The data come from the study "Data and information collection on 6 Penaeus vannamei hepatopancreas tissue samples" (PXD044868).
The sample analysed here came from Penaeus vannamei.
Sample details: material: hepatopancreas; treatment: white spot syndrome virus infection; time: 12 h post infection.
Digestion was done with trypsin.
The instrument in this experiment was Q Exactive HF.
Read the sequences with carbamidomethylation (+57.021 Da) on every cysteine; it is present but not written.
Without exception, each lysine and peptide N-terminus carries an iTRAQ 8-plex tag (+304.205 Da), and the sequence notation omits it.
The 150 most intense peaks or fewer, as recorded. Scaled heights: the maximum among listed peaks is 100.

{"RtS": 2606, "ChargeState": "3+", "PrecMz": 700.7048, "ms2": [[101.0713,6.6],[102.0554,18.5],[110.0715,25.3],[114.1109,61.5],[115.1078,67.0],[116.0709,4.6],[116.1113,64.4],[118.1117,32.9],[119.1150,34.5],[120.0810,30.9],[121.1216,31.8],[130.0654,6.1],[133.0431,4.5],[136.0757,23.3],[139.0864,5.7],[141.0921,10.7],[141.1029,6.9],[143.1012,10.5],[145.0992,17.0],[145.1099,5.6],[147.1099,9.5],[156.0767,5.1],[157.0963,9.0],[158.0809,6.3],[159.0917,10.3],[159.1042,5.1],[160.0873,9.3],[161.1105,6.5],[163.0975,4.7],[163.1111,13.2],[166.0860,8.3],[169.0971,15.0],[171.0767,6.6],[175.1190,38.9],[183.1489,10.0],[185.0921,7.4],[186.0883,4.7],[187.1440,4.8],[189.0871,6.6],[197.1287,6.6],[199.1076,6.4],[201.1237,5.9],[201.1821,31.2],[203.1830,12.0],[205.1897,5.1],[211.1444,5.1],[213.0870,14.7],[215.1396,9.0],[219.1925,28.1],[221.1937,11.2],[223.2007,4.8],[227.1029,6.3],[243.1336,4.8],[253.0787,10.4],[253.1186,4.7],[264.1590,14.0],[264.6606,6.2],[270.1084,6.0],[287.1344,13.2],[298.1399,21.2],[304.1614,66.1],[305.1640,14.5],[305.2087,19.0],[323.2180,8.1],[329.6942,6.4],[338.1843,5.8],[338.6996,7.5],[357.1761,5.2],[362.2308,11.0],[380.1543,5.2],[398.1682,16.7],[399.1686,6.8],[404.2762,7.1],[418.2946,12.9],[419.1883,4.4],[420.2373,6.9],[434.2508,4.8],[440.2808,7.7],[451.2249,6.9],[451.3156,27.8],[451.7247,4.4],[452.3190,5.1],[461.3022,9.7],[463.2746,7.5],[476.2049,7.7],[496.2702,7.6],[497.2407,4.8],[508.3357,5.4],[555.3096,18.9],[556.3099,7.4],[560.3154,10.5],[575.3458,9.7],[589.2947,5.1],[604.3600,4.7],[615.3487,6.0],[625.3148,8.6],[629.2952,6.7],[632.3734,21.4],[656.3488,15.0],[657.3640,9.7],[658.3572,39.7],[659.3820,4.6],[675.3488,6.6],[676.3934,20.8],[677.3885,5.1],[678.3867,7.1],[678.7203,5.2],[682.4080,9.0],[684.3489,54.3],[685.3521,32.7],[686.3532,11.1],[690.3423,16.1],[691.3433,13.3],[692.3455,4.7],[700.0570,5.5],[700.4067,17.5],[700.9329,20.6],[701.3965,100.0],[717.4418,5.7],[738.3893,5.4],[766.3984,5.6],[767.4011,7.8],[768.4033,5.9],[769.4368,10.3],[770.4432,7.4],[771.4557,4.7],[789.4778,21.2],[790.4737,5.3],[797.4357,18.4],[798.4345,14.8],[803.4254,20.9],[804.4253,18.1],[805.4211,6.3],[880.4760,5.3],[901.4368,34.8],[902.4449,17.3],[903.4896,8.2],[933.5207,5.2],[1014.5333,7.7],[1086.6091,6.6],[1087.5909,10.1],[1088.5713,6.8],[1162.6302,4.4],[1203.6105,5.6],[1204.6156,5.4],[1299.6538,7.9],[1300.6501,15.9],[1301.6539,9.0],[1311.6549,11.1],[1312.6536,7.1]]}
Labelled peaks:
  101.0713 imm. Q
  102.0554 imm. E
  114.1109 reporter ion
  115.1078 reporter ion
  116.1113 reporter ion
  118.1117 reporter ion
  119.1150 reporter ion
  121.1216 reporter ion
  160.0873 y3²⁺
  175.1190 y1
  362.2308 b1
  451.2249 y8²⁺
  451.7247 y8²⁺ isotope
  461.3022 b2
  560.3154 y5
  575.3458 b3
  675.3488 y6
  676.3934 b4
  789.4778 b5
  901.4368 y8
  902.4449 y8 isotope
  1086.6091 b8
  1311.6549 y12
  1312.6536 y12 isotope
Top hit: GVNTLPAELPEDLQGSR [90%]
PTMs: only the fixed ones; Chemical formula: C83[13C]7H150N25[15N]O31; Share of listed intensity explained: 27%; Bond coverage: 11 of 16; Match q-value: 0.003; Termini: one end was not made by the enzyme; Residues the ladder does not order: P6-E8, P10-E11, L13-Q14, G15-S16